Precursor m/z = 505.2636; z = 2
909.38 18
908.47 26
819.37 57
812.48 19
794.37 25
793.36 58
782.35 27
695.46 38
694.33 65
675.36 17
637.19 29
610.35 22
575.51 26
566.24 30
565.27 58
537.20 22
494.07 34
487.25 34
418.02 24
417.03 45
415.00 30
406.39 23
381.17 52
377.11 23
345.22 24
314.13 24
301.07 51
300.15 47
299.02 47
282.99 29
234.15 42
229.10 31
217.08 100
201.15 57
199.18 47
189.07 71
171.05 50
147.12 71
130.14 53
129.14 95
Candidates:
1. TDVEAIFSK	almost certain
PTMs: none
Bonds covered: 8 of 8
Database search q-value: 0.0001
Neutral mass: 1008.513 Da
Peak identities:
y1-H2O	129.14
y1	147.12
a2	189.07
b2	217.08
y2	234.15
y5++	282.99
y3	381.17
y4	494.07
y5	565.27
y6	694.33
y6 M+1	695.46
y7	793.36
y7 M+1	794.37
y8	908.47
y8 M+1	909.38

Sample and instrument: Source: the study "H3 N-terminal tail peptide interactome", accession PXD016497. Material from Xenopus laevis was analysed. Experimental condition: material: egg extract; extract: biotinylated H3.3 N-terminal tail peptide pull-down, streptavidin beads. Digest: trypsin. Instrument: Orbitrap Fusion; fragmentation: HCD. MS2 resolution: low (0.5 m/z tolerance).